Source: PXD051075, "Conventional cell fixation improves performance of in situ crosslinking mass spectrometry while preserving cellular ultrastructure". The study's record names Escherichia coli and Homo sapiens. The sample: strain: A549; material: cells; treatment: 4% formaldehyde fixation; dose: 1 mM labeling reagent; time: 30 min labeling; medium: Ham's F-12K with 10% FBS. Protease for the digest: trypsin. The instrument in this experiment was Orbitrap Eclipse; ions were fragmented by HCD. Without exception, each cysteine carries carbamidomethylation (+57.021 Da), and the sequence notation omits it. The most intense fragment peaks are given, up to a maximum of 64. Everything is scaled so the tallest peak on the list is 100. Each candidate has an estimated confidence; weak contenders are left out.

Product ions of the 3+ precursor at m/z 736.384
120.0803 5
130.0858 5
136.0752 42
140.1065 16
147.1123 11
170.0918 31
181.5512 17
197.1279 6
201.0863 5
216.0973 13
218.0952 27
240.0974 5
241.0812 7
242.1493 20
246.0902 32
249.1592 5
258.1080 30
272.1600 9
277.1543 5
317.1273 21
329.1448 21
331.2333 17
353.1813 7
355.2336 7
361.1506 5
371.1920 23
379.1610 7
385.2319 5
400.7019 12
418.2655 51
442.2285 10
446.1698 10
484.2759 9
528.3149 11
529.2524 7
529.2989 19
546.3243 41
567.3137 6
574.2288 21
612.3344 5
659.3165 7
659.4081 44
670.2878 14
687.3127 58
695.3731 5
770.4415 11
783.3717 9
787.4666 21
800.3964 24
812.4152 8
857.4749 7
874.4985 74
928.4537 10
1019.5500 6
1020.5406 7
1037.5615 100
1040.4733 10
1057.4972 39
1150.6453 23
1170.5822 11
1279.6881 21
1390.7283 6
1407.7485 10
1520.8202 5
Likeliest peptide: NMAEQIIQEIYSQIQSK[+56.0262]K
How sure: 0.90
Modifications: propionylation on K17; Calculated monoisotopic mass: 2206.1304 Da; Bonds covered: 16 of 17; Neutral mass: 2206.130 Da; Stretches of unproven order: N1-M2
Annotation: 130.0858: y1-NH3+, 136.0752: immonium Y, 147.1123: y1+, 201.0863: int(AE), 216.0973: int(SQ), 218.0952: a2+, 240.0974: int(EQ-H2O), 242.1493: int(QI), 246.0902: b2+, 249.1592: int(IY-CO), 258.1080: int(EQ), 272.1600: int(SK[+56.0262]), 277.1543: int(IY), 317.1273: b3+, 329.1448: int(AEQ), 331.2333: y2+, 353.1813: int(EQI-H2O), 355.2336: int(QII), 361.1506: int(YSQ-H2O), 371.1920: int(EQI), 379.1610: int(YSQ), 385.2319: y6-H2O++, 418.2655: y3+, 442.2285: int(AEQI), 446.1698: b4+, 484.2759: int(EQII), 528.3149: y4-H2O+, 529.2989: y4-NH3+, 546.3243: y4+, 567.3137: y9-NH3++, 574.2288: b5+, 659.3165: a6+, 659.4081: y5+, 670.2878: b6-NH3+, 687.3127: b6+, 695.3731: y11-H2O++, 770.4415: y6-NH3+, 783.3717: b7-NH3+, 787.4666: y6+, 800.3964: b7+, 857.4749: y7-NH3+, 874.4985: y7+, 928.4537: b8+, 1019.5500: y8-H2O+, 1020.5406: y8-NH3+, 1037.5615: y8+, 1040.4733: b9-NH3+, 1057.4972: b9+, 1150.6453: y9+, 1170.5822: b10+, 1279.6881: y10+, 1390.7283: y11-NH3+, 1407.7485: y11+, 1520.8202: y12+